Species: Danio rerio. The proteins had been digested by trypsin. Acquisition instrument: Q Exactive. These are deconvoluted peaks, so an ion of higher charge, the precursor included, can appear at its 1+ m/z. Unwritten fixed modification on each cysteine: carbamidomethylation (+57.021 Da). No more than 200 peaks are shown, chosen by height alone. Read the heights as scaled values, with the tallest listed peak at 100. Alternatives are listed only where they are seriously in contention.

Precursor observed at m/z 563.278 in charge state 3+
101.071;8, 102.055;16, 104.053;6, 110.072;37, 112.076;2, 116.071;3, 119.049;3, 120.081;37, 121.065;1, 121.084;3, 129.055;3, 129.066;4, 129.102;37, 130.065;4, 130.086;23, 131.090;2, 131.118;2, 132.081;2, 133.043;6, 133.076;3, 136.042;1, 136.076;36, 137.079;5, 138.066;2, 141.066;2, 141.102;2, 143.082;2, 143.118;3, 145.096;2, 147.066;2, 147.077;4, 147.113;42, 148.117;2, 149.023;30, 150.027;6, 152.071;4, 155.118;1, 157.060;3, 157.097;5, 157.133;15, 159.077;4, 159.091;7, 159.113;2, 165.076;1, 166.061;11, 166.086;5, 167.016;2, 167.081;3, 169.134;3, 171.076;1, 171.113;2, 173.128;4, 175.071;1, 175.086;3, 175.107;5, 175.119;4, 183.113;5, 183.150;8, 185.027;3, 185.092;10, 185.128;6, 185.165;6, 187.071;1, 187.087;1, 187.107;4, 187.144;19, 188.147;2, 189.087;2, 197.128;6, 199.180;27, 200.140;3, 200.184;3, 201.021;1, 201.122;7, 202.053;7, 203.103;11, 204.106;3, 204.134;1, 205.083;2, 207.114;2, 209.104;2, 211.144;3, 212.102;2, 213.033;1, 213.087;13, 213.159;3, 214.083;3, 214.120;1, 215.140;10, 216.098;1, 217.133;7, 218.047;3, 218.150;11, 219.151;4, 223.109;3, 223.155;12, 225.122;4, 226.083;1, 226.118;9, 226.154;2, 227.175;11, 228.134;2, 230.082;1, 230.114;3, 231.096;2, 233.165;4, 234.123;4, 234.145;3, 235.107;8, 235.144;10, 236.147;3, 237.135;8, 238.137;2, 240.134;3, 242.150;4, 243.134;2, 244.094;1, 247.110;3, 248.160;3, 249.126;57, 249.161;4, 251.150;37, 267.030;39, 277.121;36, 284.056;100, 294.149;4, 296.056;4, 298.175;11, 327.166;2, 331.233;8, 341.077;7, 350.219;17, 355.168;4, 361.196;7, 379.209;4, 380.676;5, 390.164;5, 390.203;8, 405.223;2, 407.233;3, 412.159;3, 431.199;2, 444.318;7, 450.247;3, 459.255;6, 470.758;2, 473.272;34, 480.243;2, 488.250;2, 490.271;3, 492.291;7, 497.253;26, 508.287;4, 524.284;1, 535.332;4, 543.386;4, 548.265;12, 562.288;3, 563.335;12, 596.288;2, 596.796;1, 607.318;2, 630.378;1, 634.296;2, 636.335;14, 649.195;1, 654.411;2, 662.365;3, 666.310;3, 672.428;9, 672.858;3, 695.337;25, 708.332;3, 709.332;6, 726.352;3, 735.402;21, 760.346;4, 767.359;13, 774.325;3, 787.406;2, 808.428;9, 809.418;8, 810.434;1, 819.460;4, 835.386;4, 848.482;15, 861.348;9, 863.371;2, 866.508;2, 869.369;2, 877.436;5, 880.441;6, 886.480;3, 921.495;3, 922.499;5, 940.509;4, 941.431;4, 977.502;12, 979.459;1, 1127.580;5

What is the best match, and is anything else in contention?
- IHVM(ox)PDCM(ox)EVLLAK, very strong

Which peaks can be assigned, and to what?
102.055 (imm E); 104.053 (imm M); 110.072 (imm H); 129.102 (y1-H2O); 130.086 (y1-NH3); 131.090 (y1-NH3 M+1); 133.043 (imm C(cam)); 147.113 (y1); 148.117 (y1 M+1); 200.140 (y2-H2O); 201.122 (y2-NH3); 218.150 (y2); 219.151 (y2 M+1); 223.155 (a2); 251.150 (b2); 331.233 (y3); 350.219 (b3); 355.168 (b6^2+); 444.318 (y4); 497.253 (b4); 543.386 (y5); 596.288 (y10^2+); 649.195 (internal PDCM(ox)E); 654.411 (y6-H2O); 672.428 (y6); 709.332 (b6); 819.460 (y7); 869.369 (b7); 1127.580 (y10-CH4SO)

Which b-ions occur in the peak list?
b2, b3, b4, b6 and b7.

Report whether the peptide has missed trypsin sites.
Count: 0.

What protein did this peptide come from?
Nebulin isoform X1 (neb, A0AC58GGB3), residues 2948 to 2961.